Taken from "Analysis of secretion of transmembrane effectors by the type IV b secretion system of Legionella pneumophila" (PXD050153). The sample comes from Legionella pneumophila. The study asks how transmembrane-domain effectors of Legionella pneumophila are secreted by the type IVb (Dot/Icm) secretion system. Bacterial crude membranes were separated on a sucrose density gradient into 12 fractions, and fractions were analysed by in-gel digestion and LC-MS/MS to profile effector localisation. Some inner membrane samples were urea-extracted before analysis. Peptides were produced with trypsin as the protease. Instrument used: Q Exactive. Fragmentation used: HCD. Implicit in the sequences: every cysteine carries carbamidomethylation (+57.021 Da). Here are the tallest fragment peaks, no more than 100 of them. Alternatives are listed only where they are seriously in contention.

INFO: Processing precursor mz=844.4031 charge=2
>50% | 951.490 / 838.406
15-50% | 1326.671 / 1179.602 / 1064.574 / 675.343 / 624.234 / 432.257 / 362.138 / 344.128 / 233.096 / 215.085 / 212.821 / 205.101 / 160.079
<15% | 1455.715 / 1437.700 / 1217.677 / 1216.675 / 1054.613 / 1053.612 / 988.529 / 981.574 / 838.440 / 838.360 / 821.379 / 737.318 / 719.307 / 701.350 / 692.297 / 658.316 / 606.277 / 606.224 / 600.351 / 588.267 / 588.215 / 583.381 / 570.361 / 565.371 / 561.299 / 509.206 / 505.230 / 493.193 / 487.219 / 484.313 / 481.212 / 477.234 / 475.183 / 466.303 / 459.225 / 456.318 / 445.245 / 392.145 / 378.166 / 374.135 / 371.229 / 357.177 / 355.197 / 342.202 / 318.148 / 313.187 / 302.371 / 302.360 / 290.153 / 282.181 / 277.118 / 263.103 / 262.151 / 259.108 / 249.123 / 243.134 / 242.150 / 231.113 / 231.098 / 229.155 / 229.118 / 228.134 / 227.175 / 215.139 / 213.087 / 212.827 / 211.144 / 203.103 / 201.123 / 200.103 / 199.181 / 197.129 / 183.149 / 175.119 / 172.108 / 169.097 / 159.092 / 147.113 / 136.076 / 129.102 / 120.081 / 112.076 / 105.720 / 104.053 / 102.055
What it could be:
- MTEFDILYNEGISR (very high, 99%)
Formula: C74H114N18O25S
Monoisotopic mass: 1686.7923 Da
Bonds covered: 11 of 13
Protein match: Protein RecA (recA, Q05358)
Position in protein: 257-270
Observed mass: 1686.792 Da
Ions assigned: 175.119 [y1]; 262.151 [y2]; 432.257 [y4]; 561.299 [y5]; 675.343 [y6]; 838.406 [y7]; 951.490 [y8]; 1064.574 [y9]; 1179.602 [y10]; 1326.671 [y11]; 1455.715 [y12]; 233.096 [b2]; 362.138 [b3]; 509.206 [b4]; 624.234 [b5]; 737.318 [b6]; 658.316 [y6-17]; 821.379 [y7-17]; 1437.700 [y12-18]; 215.085 [b2-18]; 344.128 [b3-18]; 606.224 [b5-18]; 719.307 [b6-18]; 205.101 [a2]; 481.212 [a4]; 199.181 [int(IL-28)]; 201.123 [int(IS)]; 203.103 [int(TE-28)]; 213.087 [int(TE-18)]; 227.175 [int(IL)]; 229.118 [int(DI)]; 231.098 [int(TE)]; 249.123 [int(EF-28)]; 259.108 [int(EF-18)]; 263.103 [int(FD)]; 277.118 [int(EF)]; 342.202 [int(DIL)]; 374.135 [int(EFD-18)]; 378.166 [int(TEF)]; 392.145 [int(EFD)]; 493.193 [int(TEFD)]; 505.230 [int(EFDI)]; 102.055 [E immonium]; 104.053 [M immonium]; 120.081 [F immonium]; 136.076 [Y immonium]